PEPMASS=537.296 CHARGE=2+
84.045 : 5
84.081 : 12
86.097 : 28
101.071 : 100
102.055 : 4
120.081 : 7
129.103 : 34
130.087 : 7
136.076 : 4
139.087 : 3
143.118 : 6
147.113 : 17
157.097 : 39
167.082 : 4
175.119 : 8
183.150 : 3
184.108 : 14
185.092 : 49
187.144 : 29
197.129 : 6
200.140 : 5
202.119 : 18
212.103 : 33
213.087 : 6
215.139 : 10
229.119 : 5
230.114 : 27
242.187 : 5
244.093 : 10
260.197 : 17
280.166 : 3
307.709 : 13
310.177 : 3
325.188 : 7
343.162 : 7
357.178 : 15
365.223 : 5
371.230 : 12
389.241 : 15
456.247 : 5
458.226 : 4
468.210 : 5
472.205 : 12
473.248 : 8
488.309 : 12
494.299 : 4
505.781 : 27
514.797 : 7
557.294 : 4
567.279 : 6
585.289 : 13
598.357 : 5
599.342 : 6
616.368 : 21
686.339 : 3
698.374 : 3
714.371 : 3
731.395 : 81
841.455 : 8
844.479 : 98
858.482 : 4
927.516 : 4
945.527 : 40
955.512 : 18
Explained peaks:
| m/z | ion |
|---|---|
| 147.11 | y1 |
| 260.20 | y2 |
| 616.37 | y5 |
| 731.40 | y6 |
| 844.48 | y7 |
| 945.53 | y8 |
| 230.11 | b2 |
| 458.23 | b4 |
| 686.34 | b6 |
| 129.10 | y1-H2O |
| 130.09 | y1-NH3 |
| 242.19 | y2-H2O |
| 371.23 | y3-NH3 |
| 598.36 | y5-H2O |
| 599.34 | y5-NH3 |
| 714.37 | y6-NH3 |
| 927.52 | y8-H2O |
| 212.10 | b2-H2O |
| 213.09 | b2-NH3 |
| 325.19 | b3-H2O |
| 101.07 | a1 |
| 202.12 | a2 |
| 187.14 | int TI-CO |
| 197.13 | int TI-H2O |
| 215.14 | int TI |
| 229.12 | int IN(+0.98) |
| 244.09 | int DQ |
| 357.18 | int LDQ |
| 472.21 | int N(+0.98)LDQ |
| 84.05 | imm. Q-NH3 |
| 84.08 | imm. K-NH3 |
| 86.10 | imm. L/I |
Proposed peptide: QTIN(+0.98)LDQIK, probability 0.40 or QTN(+0.98)ILDQIK, probability 0.35 or something unlisted, probability 0.25
Measured neutral mass: 1072.577 Da

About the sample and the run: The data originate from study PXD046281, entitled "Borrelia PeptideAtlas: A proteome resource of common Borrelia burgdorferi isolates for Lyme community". The sample was prepared from Borreliella burgdorferi. The sample: run type: fraction series; strain: B31-5A4; extract: total proteome, high pH reversed-phase fractionation; fraction: fraction 7.